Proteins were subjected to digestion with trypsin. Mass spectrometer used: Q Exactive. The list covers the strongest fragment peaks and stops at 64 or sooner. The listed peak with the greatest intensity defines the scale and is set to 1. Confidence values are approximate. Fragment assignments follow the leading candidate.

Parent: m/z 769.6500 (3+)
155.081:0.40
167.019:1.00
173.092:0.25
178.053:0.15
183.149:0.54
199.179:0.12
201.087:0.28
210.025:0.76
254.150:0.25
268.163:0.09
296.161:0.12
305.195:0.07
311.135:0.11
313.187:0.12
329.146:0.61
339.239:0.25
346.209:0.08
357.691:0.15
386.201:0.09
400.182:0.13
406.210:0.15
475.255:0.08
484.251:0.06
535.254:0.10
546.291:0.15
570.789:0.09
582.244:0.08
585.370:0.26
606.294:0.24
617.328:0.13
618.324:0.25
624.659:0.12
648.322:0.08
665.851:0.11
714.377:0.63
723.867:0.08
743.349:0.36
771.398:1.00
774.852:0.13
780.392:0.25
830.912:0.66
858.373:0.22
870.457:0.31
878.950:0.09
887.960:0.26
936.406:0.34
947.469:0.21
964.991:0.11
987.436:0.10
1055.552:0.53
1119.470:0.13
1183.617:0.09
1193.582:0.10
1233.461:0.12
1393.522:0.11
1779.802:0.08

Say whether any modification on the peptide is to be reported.
Modified: yes (carbamidomethylation on C8, carbamidomethylation on C9 and carbamidomethylation on C17).

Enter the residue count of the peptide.
It contains 19 residues.

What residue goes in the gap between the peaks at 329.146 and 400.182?
Delta = 71.036; match: alanine (A) (residue mass 71.037).

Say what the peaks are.
ion	m/z
y3	406.21
y4	535.25
y5	606.29
y6	743.35
y7	858.37
y8	987.44
y11	1393.52
b2	201.09
b3	329.15
b4	400.18
b3-H2O	311.14
a2	173.09

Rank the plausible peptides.
#1 AEQALLQC(+57.02)C(+57.02)DMEDHAEC(+57.02)VK (99%)

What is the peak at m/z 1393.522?
The m/z 1393.522 peak is y11, meaning the last 11 residues (CDMEDHAECVK), charge 1+.

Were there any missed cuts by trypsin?
Zero.

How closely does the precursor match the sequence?
The calculated m/z comes out at 769.6551, for an error of -6.7 ppm.